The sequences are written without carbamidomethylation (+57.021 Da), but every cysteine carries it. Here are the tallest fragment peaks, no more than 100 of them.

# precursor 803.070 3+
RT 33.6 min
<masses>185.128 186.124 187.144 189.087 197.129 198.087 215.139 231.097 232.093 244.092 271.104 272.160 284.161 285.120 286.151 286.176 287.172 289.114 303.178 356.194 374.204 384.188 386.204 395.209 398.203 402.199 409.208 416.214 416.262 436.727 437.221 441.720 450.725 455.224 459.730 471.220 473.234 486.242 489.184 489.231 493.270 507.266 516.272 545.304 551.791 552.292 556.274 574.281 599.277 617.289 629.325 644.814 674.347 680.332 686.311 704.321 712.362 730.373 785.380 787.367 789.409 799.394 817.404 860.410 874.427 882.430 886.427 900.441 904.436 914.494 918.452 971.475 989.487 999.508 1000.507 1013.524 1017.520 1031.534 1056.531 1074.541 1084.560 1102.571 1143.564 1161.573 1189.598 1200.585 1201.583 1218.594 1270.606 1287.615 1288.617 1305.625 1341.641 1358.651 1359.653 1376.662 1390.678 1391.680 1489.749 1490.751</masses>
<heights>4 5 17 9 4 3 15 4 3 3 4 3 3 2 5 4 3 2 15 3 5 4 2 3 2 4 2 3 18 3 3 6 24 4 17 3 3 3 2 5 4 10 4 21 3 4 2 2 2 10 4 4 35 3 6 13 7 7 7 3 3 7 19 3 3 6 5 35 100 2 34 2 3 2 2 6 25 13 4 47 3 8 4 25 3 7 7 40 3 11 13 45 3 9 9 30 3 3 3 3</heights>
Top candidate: STGKDQSITIASGSGLTEEEIQR
Certainty: 99%
Modifications: none; Matched intensity: 88%; Backbone bonds with an ion: 19 of 22; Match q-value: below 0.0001; Source protein: Iron-sulfur cluster biogenesis chaperone, mitochondrial (CTHT_0033740, G0S5V3); Protein positions: 526-548; Precursor neutral mass: 2406.188 Da
Ion assignments: internal IA at 185.128, internal GK at 186.124, internal IT-CO at 187.144, b(2) at 189.087, internal IT-H2O at 197.129, internal IT at 215.139, internal TE at 231.097, internal SGS at 232.093, internal DQ at 244.092, internal IAS at 272.160, y(2)-NH3 at 286.151, internal TIA at 286.176, internal TGK at 287.172, internal SGSG at 289.114, y(2) at 303.178, b(4)-H2O at 356.194, b(4) at 374.204, y(6)++ at 402.199, b(8)++ at 409.208, y(3) at 416.262, b(9)-H2O++ at 450.725, b(9)++ at 459.730, b(5)-H2O at 471.220, internal TEEE at 489.184, b(5) at 489.231, b(10)-H2O++ at 507.266, b(10)++ at 516.272, y(4) at 545.304, b(11)++ at 551.791, b(11)++ 13C at 552.292, b(6)-H2O at 599.277, b(6) at 617.289, y(5) at 674.347, b(7)-H2O at 686.311, b(7) at 704.321, y(6)-H2O at 785.380, a(8) at 789.409, b(8)-H2O at 799.394, b(8) at 817.404, y(7)-H2O at 886.427, b(9)-H2O at 900.441, y(7) at 904.436, b(9) at 918.452, y(8)-H2O at 999.508, y(8)-H2O 13C at 1000.507, b(10)-H2O at 1013.524, y(8) at 1017.520, b(10) at 1031.534, y(9)-H2O at 1056.531, y(9) at 1074.541, b(11)-H2O at 1084.560, b(11) at 1102.571, y(10)-H2O at 1143.564, y(10) at 1161.573, b(12) at 1189.598, y(11)-H2O at 1200.585, y(11)-H2O 13C at 1201.583, y(11) at 1218.594, y(12)-H2O at 1287.615, y(12)-H2O 13C at 1288.617, y(12) at 1305.625, y(13)-H2O at 1358.651, y(13)-H2O 13C at 1359.653, y(13) at 1376.662, b(15) at 1390.678, b(15) 13C at 1391.680, y(14) at 1489.749, y(14) 13C at 1490.751

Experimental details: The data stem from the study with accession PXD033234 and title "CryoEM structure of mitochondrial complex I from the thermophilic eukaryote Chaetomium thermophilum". The analysed material came from Thermochaetoides thermophila. Recorded for this sample: material: purified mitochondrial complex I. Protease used: trypsin. These are HCD spectra acquired on Orbitrap Fusion Lumos.